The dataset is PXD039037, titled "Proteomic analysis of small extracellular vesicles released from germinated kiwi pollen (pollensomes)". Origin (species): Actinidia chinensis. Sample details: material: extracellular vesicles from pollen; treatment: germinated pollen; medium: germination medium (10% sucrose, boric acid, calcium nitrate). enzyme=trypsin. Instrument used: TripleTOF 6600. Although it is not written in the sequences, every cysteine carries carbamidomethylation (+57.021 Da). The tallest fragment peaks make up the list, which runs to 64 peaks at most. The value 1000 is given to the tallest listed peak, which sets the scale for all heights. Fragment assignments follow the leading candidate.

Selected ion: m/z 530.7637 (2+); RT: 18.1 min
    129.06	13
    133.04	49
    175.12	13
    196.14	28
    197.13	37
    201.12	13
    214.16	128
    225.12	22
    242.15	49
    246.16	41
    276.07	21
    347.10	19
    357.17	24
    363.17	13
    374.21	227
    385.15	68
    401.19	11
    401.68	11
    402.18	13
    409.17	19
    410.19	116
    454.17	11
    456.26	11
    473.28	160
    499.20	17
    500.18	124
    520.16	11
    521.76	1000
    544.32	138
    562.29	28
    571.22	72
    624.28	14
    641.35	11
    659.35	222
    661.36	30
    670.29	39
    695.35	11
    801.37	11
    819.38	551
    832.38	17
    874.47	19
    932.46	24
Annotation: 175.12 (y1), 246.16 (y2), 374.21 (y3), 473.28 (y4), 544.32 (y5), 659.35 (y6), 819.38 (y7), 410.19 (y7²⁺), 932.46 (y8), 242.15 (b2), 402.18 (b3), 456.26 (y4-NH3), 801.37 (y7-H2O), 401.19 (y7-H2O²⁺), 401.68 (y7-NH3²⁺), 225.12 (b2-NH3), 385.15 (b3-NH3), 499.20 (b4-H2O), 500.18 (b4-NH3), 571.22 (b5-NH3), 670.29 (b6-NH3), 214.16 (a2), 521.76 (precursor-H2O²⁺), 276.07 (internal-CD), 347.10 (internal-CDA), 133.04 (C(cam) immonium)
Candidate: QICDAVQAR
Probability correct: 99%
PTMs: only the fixed ones | Elemental formula: C42H73N15O15S | Mass error: -0.3 ppm | Bonds covered: 8 of 8 | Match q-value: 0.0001 | Organism: Actinidia chinensis | Order not shown by the fragments: none